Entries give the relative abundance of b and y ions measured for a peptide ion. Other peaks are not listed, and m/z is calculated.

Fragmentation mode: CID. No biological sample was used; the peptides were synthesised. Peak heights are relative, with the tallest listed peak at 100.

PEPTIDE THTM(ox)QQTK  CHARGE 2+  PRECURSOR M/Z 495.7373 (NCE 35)
147.113	1	y1
239.114	10	b2
244.102	1	b4²⁺
248.160	3	y2
340.162	2	b3
445.213	5	y7²⁺
487.197	100	b4
504.278	2	y4
651.313	2	y5
743.314	1	b6
752.361	17	y6
844.362	2	b7

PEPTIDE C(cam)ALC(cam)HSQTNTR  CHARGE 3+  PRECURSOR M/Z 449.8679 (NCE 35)
175.119	2	y1
195.608	1	y3²⁺
232.075	18	b2
246.132	1	y4²⁺
276.167	3	y2
310.162	1	y5²⁺
321.628	7	b5²⁺
345.159	19	b3
353.678	6	y6²⁺
365.144	7	b6²⁺
390.210	6	y3
422.207	16	y7²⁺
429.173	10	b7²⁺
479.697	1	b8²⁺
491.257	20	y4
502.222	38	y8²⁺
505.190	1	b4
536.719	1	b9²⁺
558.764	100	y9²⁺
587.242	1	b10²⁺
594.283	17	y10²⁺
619.316	8	y5
642.249	4	b5
706.348	11	y6
729.281	1	b6
843.407	4	y7
857.339	1	b7
958.387	1	b8
1003.437	1	y8
1072.430	1	b9

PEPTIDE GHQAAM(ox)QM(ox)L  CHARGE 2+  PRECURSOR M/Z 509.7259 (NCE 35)
195.088	4	b2
233.114	1	b5²⁺
279.137	9	y2
323.146	3	b3
370.661	3	b7²⁺
394.183	10	b4
407.196	12	y3
444.179	100	b8²⁺
465.220	19	b5
554.231	17	y4
612.256	20	b6
625.268	8	y5
696.305	2	y6
740.314	14	b7
824.364	3	y7
887.350	2	b8

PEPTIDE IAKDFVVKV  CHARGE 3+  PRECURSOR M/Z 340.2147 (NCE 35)
118.086	1	y1
157.115	6	b3²⁺
173.128	2	y3²⁺
185.128	7	b2
214.629	2	b4²⁺
222.663	5	y4²⁺
246.181	8	y2
288.163	4	b5²⁺
296.197	3	y5²⁺
313.223	1	b3
345.250	42	y3
353.710	1	y6²⁺
387.231	1	b7²⁺
428.250	2	b4
444.318	17	y4
451.279	2	b8²⁺
453.276	100	y8²⁺
575.319	7	b5
591.386	2	y5
674.387	1	b6
706.413	3	y6
773.456	1	b7
834.508	1	y7

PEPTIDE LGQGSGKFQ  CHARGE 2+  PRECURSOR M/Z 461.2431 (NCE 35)
147.076	7	y1
171.113	7	b2
240.134	1	y4²⁺
283.650	3	y5²⁺
294.145	16	y2
299.171	22	b3
312.161	1	y6²⁺
356.193	10	b4
376.190	53	y7²⁺
388.208	4	b8²⁺
404.701	9	y8²⁺
422.240	5	y3
443.225	35	b5
479.261	31	y4
500.246	1	b6
566.293	28	y5
623.315	100	y6
628.341	11	b7
751.373	3	y7
775.410	18	b8
808.395	14	y8

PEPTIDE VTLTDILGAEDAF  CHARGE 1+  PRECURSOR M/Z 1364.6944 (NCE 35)
415.255	1	b4
481.193	1	y4
530.282	1	b5
552.230	1	y5
609.251	2	y6
643.366	6	b6
722.336	19	y7
756.450	17	b7
813.472	10	b8
835.420	5	y8
884.509	32	b9
950.447	3	y9
1013.551	33	b10
1051.494	4	y10
1128.578	45	b11
1164.578	7	y11
1199.615	100	b12
1265.626	1	y12

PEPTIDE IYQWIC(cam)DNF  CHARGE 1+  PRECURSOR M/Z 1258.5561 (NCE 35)
395.156	1	y3
405.213	9	b3
555.187	20	y4
591.293	61	b4
668.271	32	y5
704.377	100	b5
854.350	54	y6
864.407	37	b6
979.434	46	b7
982.409	38	y7
1093.477	84	b8
1145.472	4	y8

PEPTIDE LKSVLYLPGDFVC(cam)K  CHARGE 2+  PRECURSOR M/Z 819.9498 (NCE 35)
242.186	6	b2
307.143	20	y2
329.218	4	b3
406.212	8	y3
409.263	1	b7²⁺
411.694	1	y7²⁺
428.287	11	b4
468.236	1	y8²⁺
486.300	1	b9²⁺
541.371	34	b5
553.280	38	y4
606.310	1	y10²⁺
617.348	1	b11²⁺
666.882	1	b12²⁺
668.307	9	y5
699.360	1	y12²⁺
704.434	60	b6
725.329	10	y6
746.897	2	b13²⁺
763.408	12	y13²⁺
822.381	3	y7
914.571	4	b8
935.466	87	y8
971.592	2	b9
1086.619	21	b10
1098.529	100	y9
1211.613	47	y10
1233.688	4	b11
1310.681	15	y11
1332.756	10	b12
1397.713	54	y12
1492.787	2	b13

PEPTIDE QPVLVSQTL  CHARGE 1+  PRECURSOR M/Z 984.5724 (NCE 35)
325.187	6	b3
361.208	4	y3
438.271	9	b4
448.240	9	y4
537.340	74	b5
547.309	16	y5
624.372	33	b6
660.393	48	y6
752.430	68	b7
759.461	9	y7
853.478	100	b8
856.514	9	y8

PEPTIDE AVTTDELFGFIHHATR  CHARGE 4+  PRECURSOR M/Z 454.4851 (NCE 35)
162.092	1	y4³⁺
171.113	16	b2
174.106	1	y3²⁺
175.119	1	y1
207.779	1	y5³⁺
272.160	2	b3
276.167	1	y2
294.496	2	y7³⁺
311.164	2	y5²⁺
313.503	6	y8³⁺
347.204	2	y3
362.526	42	y9³⁺
367.706	5	y6²⁺
373.208	1	b4
400.221	7	y10³⁺
441.241	12	y7²⁺
443.235	2	y11³⁺
469.751	52	y8²⁺
481.577	2	y12³⁺
484.263	1	y4
488.235	1	b5
490.245	1	b13³⁺
513.925	1	b14³⁺
515.260	13	y13³⁺
543.286	100	y9²⁺
581.965	9	y15³⁺
617.278	7	b6
621.322	1	y5
664.349	2	y11²⁺
666.335	1	b12²⁺
721.862	16	y12²⁺
730.362	6	b7
734.406	1	y6
770.383	1	b14²⁺
772.386	1	y13²⁺
822.910	1	y14²⁺
872.444	1	y15²⁺
877.430	1	b8
934.452	1	b9
1081.520	1	b10

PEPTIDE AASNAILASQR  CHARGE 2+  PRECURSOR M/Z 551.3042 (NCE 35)
175.119	3	y1
230.114	2	b3
303.178	11	y2
344.156	4	b4
344.211	4	y6²⁺
379.730	1	y7²⁺
390.210	71	y3
415.194	25	b5
436.751	1	y8²⁺
461.247	74	y4
515.786	1	y10²⁺
528.278	33	b6
574.331	100	y5
641.362	29	b7
687.415	64	y6
712.399	36	b8
758.452	14	y7
799.431	6	b9
872.495	6	y8
927.489	5	b10
959.527	6	y9
1030.564	1	y10

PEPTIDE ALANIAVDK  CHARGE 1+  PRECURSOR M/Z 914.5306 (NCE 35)
256.166	1	b3
262.140	5	y2
361.208	22	y3
370.208	33	b4
432.245	100	y4
483.293	63	b5
545.329	38	y5
554.330	61	b6
653.398	71	b7
659.372	45	y6
730.409	60	y7
768.425	39	b8
843.493	5	y8

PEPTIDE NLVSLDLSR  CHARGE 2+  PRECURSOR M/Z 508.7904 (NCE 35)
175.119	4	y1
228.134	19	b2
262.151	13	y2
302.177	1	y5²⁺
327.203	35	b3
375.235	8	y3
395.227	3	y7²⁺
414.235	14	b4
451.769	12	y8²⁺
490.262	39	y4
527.319	2	b5
603.346	24	y5
642.346	7	b6
690.378	100	y6
755.430	7	b7
789.446	45	y7
842.462	5	b8
902.531	1	y8